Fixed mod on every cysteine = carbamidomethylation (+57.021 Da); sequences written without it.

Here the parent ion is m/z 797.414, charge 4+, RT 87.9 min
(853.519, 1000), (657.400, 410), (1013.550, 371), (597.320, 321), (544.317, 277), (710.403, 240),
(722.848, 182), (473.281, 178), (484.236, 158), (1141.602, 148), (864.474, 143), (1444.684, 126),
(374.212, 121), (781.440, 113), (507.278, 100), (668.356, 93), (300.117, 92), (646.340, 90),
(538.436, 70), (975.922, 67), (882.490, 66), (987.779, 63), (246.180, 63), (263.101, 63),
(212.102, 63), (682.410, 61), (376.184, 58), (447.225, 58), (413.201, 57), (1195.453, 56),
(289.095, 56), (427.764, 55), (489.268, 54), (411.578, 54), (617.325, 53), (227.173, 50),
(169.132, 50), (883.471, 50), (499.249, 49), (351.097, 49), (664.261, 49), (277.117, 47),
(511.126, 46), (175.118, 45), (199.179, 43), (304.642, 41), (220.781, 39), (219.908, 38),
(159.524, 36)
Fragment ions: 175.118: y1; 374.212: y3; 473.281: y4; 544.317: y5; 657.400: y6; 853.519: y8; 1013.550: y9; 507.278: y9^2; 1141.602: y10; 413.201: b4; 597.320: b6; 710.403: b7; 781.440: b8; 882.490: b9; 1444.684: b14; 864.474: b9-H2O; 682.410: a7; 199.179: LL-CO internal; 227.173: LL internal; 263.101: DF internal; 289.095: QC internal; 300.117: PSD internal; 376.184: LDF internal; 484.236: PSDLA internal; 489.268: LLDF internal
Suggested sequence: LPSDLAIATFGDNELLDFLQCPVLAVAQR, 98%
Modified residues: only the fixed ones; Elemental formula: C143H228N36O44S; Calculated monoisotopic mass: 3185.6431 Da; Neutral mass: 3185.627 Da; Stretches of unproven order: L1-D4, L5-A6, F10-E14, L15-L19, P22-V23, A27-Q28

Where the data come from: Digestion was done with trypsin. Fragmentation was carried out by HCD, with Orbitrap Fusion Lumos as the instrument.